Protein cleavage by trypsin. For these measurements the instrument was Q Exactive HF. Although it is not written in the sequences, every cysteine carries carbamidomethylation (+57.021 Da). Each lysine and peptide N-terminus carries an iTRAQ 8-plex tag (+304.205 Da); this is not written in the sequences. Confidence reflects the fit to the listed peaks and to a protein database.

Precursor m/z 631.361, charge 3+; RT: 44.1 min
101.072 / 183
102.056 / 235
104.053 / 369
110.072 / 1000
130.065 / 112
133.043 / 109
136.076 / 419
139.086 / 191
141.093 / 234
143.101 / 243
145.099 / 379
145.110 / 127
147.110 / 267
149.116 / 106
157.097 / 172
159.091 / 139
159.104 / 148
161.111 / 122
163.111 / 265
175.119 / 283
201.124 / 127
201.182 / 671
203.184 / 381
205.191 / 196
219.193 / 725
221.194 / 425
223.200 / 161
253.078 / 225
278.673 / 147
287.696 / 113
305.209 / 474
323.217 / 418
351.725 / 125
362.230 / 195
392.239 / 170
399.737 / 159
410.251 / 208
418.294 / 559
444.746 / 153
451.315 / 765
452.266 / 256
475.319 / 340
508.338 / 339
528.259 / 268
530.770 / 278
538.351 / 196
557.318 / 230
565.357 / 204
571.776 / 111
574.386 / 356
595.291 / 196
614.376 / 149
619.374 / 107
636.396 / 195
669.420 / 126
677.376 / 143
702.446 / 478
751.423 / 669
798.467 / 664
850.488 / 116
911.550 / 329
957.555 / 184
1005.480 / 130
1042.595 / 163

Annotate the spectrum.
y1 +K at 451.315 | y2 +G at 508.338 | y3 +Q at 636.396 | y4 +D at 751.423 | y5 +V at 850.488 | b1 +G at 362.230 | b4 +PPL at 669.420 | b5 +E at 798.467 | b6 +I at 911.550 | b7 +M at 1042.595 | y3-NH3 at 619.374 | imm(Q) at 101.072 | imm(E) at 102.056 | imm(M) at 104.053 | intact tag at 305.209

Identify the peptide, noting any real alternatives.
GPPLEIMVDQGK 0.99

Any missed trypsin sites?
There are none.

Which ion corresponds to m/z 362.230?
m/z 362.230 is due to b1, that is, the first residue (G), charge 1+.

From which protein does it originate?
S-formylglutathione hydrolase (C7M84_002158, A0A3R7QHJ7), residues 185 to 196.

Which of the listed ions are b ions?
b1, b4, b5, b6 and b7.